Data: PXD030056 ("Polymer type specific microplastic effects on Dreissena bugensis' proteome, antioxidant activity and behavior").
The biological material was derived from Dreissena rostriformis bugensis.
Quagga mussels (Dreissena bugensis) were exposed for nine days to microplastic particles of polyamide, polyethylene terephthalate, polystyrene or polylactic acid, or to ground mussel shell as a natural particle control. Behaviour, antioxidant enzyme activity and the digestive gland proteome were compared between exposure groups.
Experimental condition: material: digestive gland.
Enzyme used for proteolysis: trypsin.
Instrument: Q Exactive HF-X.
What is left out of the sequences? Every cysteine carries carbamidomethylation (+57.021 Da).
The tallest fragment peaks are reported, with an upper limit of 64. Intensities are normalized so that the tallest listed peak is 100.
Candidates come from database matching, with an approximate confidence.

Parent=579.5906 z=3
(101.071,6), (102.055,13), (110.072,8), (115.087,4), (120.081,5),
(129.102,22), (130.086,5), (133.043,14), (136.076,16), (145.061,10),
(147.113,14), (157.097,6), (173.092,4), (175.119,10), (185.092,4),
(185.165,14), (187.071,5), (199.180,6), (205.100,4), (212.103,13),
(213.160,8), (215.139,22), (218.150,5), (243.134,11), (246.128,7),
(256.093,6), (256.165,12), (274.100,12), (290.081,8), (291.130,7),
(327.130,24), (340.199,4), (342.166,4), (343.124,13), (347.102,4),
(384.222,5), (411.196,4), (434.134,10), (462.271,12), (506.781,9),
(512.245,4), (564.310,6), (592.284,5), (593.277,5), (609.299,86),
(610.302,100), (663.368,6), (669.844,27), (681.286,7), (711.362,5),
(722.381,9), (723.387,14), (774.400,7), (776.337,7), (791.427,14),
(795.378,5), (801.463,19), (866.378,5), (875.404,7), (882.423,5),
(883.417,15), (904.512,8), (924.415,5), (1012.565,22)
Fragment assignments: 147.113 (y(1)) | 681.286 (y(5)) | 866.378 (y(7)) | 157.097 (b(3)++) | 384.222 (b(4)) | 711.362 (b(7)) | 129.102 (y(1)-H2O) | 130.086 (y(1)-NH3) | 564.310 (b(6)-H2O) | 101.071 (imm. Q) | 102.055 (imm. E) | 133.043 (imm. C(cam))
Peptide: KPSAPTECGQGCWMK (prob. 0.90)
PTMs: only the fixed ones | Monoisotopic mass: 1735.7480 Da | Error: +1.1 ppm | Explained intensity: 14% | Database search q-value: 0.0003 | Protein match: Reticulon-like protein (DPMN_095637, A0A9D4L6V8) | Order not fixed by the main ion series: K1-S3, P5-E7, G9-Q10, G11-M14